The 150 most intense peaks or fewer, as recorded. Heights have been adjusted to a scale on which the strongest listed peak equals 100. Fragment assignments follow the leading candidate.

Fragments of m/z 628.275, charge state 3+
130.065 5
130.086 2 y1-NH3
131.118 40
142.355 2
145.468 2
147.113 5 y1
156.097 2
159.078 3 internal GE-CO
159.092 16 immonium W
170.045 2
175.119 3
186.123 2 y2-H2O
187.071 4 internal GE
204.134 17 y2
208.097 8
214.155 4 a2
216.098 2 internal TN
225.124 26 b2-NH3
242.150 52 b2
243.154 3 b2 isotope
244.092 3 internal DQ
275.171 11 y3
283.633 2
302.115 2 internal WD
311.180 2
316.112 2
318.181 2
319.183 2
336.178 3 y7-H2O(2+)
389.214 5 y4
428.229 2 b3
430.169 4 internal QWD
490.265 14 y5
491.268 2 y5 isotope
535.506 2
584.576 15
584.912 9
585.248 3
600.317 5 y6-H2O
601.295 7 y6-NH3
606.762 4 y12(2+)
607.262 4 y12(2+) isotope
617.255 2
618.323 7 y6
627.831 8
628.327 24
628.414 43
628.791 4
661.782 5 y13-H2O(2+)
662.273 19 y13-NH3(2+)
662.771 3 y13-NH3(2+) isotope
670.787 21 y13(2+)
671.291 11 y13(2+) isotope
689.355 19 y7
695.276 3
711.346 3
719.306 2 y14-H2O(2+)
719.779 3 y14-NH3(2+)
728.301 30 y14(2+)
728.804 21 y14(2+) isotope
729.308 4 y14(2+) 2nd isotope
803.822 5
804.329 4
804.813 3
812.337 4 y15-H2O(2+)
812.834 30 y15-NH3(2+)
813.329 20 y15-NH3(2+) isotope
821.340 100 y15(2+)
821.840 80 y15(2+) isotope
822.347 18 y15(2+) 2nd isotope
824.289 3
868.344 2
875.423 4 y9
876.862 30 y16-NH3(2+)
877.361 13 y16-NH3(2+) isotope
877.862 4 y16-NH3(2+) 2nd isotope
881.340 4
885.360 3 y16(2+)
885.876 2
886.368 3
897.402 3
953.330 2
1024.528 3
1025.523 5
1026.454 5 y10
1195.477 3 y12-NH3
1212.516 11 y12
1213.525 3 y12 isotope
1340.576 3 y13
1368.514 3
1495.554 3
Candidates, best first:
* LQWDQGEEGEAQTNAGK and a sodium ion in place of a proton (+21.982 Da), position not fixed by the fragments, good, 90%
Protein match: Outer membrane porin (Pden_2763, A1B5Q3) | Position in protein: 130-146 | Species: Paracoccus denitrificans

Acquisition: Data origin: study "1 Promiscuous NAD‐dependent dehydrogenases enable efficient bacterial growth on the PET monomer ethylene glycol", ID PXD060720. Organism: Paracoccus denitrificans SD1. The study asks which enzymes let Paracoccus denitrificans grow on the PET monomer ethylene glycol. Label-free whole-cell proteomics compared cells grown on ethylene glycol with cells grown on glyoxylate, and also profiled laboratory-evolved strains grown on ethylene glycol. Sample conditions: material: cells. Protein digestion was performed with trypsin. Instrument = Orbitrap Exploris 480; fragmentation = HCD.